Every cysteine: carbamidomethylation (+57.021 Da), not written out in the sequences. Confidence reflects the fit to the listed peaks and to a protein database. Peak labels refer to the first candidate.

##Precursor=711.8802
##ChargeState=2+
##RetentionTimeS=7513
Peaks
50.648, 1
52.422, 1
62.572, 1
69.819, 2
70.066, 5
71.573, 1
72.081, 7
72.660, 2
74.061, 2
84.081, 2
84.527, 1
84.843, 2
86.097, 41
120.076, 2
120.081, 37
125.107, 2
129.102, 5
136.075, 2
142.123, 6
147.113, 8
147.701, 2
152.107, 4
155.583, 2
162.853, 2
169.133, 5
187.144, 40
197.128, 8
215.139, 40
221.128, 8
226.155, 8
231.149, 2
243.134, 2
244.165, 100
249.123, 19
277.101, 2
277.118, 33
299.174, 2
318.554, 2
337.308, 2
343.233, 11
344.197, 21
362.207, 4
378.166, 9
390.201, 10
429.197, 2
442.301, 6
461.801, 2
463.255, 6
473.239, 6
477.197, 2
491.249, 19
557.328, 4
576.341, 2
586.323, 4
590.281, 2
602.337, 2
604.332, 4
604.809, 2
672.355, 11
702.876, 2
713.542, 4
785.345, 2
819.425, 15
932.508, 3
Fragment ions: 147.113 y1 +K, 244.165 y2 +P, 343.233 y3 +V, 442.301 y4 +V, 557.328 y5 +D, 672.355 y6 +D, 819.425 y7 +F, 932.508 y8 +L, 604.809 y10(2+) +FE, 215.139 b2 +LT, 362.207 b3 +F, 491.249 b4 +E, 604.332 b5 +L, 129.102 y1-H2O, 226.155 y2-H2O, 197.128 b2-H2O, 344.197 b3-H2O, 473.239 b4-H2O, 586.323 b5-H2O, 187.144 a2, 463.255 a4, 576.341 a5, 702.876 precursor-H2O(2+), 221.128 int TF-CO, 243.134 int EL, 249.123 int TF, 277.118 int FE, 378.166 int TFE, 390.201 int FEL, 429.197 int DDVV, 477.197 int FDDV, 70.066 P immonium, 72.081 V immonium, 74.061 T immonium, 84.081 K-NH3 immonium, 86.097 L/I immonium, 120.081 F immonium
Top hit: LTFELFDDVVPK (0.99)
Mods: none
Formula: C68H103N13O20
Theoretical neutral mass: 1421.7442 Da
Mass error: +1.1 ppm
Intensity explained: 90%
Bonds covered: 10 of 11
Organism: Cryptococcus neoformans
Observed mass: 1421.746 Da
Residues whose order the peaks leave open: L1-T2

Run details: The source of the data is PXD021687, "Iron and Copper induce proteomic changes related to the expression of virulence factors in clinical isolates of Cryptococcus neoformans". Sample species: Cryptococcus neoformans VNI. Cells were broken by bead beating in lysis buffer and the cytoplasmic extract was cleaned on a concentrator gel. Proteins were reduced, alkylated and digested in-gel with trypsin. Label-free nanoLC-MS/MS was run on an EASY-nLC1000 with a Q Exactive HF. Experimental condition: strain: clinical isolate 2807 (VNI); material: cytoplasmic protein extract of yeast cells; medium: minimal medium. Protein cleavage by trypsin. Measured on Q Exactive HF.